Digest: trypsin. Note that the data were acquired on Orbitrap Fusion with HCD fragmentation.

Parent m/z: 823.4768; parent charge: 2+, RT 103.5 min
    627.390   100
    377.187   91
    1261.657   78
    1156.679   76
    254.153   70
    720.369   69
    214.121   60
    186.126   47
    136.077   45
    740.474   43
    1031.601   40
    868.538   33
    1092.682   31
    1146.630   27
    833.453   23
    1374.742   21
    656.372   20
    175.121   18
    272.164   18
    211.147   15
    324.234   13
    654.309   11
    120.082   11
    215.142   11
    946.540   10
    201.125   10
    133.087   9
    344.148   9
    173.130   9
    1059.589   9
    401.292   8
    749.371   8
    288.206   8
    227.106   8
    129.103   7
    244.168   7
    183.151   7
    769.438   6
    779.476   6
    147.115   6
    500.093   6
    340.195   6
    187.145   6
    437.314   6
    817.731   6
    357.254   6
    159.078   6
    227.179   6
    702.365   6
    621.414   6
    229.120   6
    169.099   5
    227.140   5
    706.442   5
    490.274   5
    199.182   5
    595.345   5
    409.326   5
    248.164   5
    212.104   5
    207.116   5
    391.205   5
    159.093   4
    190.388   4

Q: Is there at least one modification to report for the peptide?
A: Yes, it carries oxidation on M13.

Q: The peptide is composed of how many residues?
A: It has 14 residues.

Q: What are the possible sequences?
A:
#1 NVYLPLLIPESLM(ox)K (prob. 99%)

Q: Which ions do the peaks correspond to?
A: 377.19 (b3), 1156.68 (y10), 720.37 (y6), 214.12 (b2), 186.13 (a2), 136.08 (imm(Y)), 1092.68 (y10-CH4SO), 833.45 (y7), 656.37 (y6-CH4SO), 324.23 (LPL internal), 946.54 (y8), 129.10 (y1-H2O), 147.12 (y1), 490.27 (b4)

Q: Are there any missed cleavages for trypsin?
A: None present.

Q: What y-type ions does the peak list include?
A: y1, y6, y7, y8 and y10.

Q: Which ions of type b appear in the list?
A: b2, b3 and b4.